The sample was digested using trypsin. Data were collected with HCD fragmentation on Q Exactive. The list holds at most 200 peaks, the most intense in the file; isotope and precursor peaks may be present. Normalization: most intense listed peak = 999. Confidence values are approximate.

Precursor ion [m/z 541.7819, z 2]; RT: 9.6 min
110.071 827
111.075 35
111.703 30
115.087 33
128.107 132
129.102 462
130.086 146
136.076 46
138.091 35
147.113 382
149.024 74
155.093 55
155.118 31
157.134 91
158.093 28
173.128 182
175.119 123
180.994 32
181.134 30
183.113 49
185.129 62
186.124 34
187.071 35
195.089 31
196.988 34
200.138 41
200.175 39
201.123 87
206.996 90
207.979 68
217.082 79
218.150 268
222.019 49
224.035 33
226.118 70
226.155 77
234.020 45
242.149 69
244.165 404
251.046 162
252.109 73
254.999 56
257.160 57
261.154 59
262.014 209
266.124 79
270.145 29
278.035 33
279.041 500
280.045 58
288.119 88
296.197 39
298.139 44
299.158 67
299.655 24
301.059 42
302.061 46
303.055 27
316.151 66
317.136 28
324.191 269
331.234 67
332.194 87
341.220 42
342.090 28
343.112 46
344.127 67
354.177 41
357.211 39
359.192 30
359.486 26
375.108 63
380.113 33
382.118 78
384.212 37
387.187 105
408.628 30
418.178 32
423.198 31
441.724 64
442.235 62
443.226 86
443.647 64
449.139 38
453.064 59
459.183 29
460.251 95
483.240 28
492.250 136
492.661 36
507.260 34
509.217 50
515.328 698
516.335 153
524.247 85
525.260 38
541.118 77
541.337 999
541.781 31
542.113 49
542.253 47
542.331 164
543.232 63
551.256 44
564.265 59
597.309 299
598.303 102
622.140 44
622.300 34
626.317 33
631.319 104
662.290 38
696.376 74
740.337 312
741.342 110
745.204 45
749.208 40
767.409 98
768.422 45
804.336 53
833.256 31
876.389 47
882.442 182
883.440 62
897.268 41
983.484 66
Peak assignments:
147.113	y1
261.154	y3
332.194	y4
460.251	y5
597.309	y6
299.158	y6++
696.376	y7
767.409	y8
384.212	y8++
882.442	y9
441.724	y9++
983.484	y10
492.250	y10++
201.123	b2
316.151	b3
387.187	b4
129.102	y1-H2O
130.086	y1-NH3
186.124	y2-H2O
443.226	y5-NH3
483.240	y10-H2O++
183.113	b2-H2O
298.139	b3-H2O
173.128	a2
359.192	a4
541.781	parent++
288.119	internal TDA
423.198	internal DAVH
110.071	Imm-H
111.075	Imm-H 13C
883.440	y9 13C
Match: VTDAVHQAGGK
Match probability: 0.99
Not ruled out: -
Modified residues: none
Formula: C45H75N15O16
Mass error: -2.2 ppm
Intensity explained: 32%
Cleavages seen: 9 of 10
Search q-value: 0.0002
Measured neutral mass: 1081.549 Da
Order not fixed by the main ion series: none